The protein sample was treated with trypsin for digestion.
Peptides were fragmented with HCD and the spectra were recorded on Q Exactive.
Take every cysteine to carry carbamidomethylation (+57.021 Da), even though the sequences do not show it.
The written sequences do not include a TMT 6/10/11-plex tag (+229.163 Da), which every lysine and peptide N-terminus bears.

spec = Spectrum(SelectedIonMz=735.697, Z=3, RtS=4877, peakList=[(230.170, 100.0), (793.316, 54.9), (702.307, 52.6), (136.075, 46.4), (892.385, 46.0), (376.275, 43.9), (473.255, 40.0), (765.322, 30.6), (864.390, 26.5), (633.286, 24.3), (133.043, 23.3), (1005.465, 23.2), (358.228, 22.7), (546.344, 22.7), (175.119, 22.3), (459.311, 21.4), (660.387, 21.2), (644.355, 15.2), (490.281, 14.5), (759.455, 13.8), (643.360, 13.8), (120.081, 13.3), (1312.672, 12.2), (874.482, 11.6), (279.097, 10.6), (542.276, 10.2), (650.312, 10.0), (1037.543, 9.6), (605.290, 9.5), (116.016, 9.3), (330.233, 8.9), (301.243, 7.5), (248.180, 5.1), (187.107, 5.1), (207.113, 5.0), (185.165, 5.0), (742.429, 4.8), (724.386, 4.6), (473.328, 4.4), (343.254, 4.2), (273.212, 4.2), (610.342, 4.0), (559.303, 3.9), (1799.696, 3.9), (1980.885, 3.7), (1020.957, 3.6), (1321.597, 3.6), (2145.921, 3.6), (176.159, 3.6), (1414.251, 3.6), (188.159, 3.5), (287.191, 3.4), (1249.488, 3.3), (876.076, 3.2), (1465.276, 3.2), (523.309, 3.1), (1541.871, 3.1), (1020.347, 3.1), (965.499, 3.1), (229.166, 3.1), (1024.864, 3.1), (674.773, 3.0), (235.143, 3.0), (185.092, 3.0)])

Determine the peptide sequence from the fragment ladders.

The precursor sits at m/z 735.697 with charge 3+, so the neutral mass is 2204.069 Da.

Take water plus a proton (19.018) as the start and read the y series from the C-terminus:
y1 376.275: +357.257 = K(+229.16)
y2 523.309: +147.034 = M(+15.99)
y3 610.342: +87.033 = S
y4 724.386: +114.044 = N
Step from the final y ion to the whole peptide (MH+): 1480.69 = a gap that this step does not resolve

b series, read from the N-terminus, starting from a proton (1.007):
b1 287.191: +286.184 = G with the terminal +229.16
b2 358.228: +71.037 = A
b3 473.255: +115.027 = D
b4 633.286: +160.031 = C(+57.02)
b5 793.316: +160.030 = C(+57.02)
b6 892.385: +99.069 = V
b7 1005.465: +113.080 = L/I

From b 1005.465, y 724.386 and the neutral mass: 476.23 = a gap that this step does not resolve

These steps get as far as GADCCVL[gap 476.23]NSM[+15.9949]K, leaving the gaps open. Mass does not tell L from I, so L stands for either.

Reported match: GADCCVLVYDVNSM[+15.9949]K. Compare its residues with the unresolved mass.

476.23: VYDV, 476.227 by calculation
Whole peptide: calculated 2204.068 Da, measured 2204.069.

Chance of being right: 0.98
Matched peaks: 133.043 = imm C(cam), 136.075 = imm Y, 230.170 = whole tag, 287.191 = b1, 330.233 = a2, 358.228 = b2, 376.275 = y1, 459.311 = y2-CH4SO, 473.255 = b3, 523.309 = y2, 546.344 = y3-CH4SO, 605.290 = a4, 610.342 = y3, 633.286 = b4, 660.387 = y4-CH4SO, 724.386 = y4, 759.455 = y5-CH4SO, 765.322 = a5, 793.316 = b5, 864.390 = a6, 874.482 = y6-CH4SO, 892.385 = b6, 1005.465 = b7, 1037.543 = y7-CH4SO